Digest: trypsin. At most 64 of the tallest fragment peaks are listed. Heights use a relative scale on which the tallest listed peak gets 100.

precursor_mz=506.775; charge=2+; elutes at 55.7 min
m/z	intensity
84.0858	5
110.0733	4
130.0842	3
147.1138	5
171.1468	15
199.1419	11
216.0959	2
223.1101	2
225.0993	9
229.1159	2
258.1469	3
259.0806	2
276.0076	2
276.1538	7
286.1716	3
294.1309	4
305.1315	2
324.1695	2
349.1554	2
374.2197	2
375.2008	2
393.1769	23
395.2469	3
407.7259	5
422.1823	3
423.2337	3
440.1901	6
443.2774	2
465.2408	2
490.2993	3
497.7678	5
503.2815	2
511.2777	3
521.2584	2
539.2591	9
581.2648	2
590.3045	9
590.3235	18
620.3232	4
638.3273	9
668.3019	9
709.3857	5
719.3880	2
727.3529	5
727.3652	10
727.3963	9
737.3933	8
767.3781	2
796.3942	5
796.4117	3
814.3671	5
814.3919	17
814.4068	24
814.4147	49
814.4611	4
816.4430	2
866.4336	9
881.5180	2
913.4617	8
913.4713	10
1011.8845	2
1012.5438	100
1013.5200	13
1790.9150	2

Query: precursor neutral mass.
1011.535 Da, found by subtracting 1.00728 from the m/z and multiplying the difference by 2.

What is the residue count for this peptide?
Residue count: 9.

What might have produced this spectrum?
VVSHSQVEK (prob. 99%)

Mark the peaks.
immonium H 110.0733, y1-NH3 130.0842, y1 147.1138, a2 171.1468, b2 199.1419, y2-H2O 258.1469, y2 276.1538, b3 286.1716, b4 423.2337, int SHSQ 440.1901, precursor-H2O++ 497.7678, y4 503.2815, y5 590.3235, b6-H2O 620.3232, b6 638.3273, b7-H2O 719.3880, y6 727.3652, b7 737.3933, y7-H2O 796.3942, y7 814.4068, b8 866.4336, y8 913.4713, precursor 1012.5438

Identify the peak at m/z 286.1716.
What appears at m/z 286.1716 is b3, namely the first 3 residues (VVS), charge 1+.

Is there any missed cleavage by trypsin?
None were missed.

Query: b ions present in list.
b2, b3, b4, b6, b7 and b8.

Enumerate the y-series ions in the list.
y1, y2, y4, y5, y6, y7 and y8.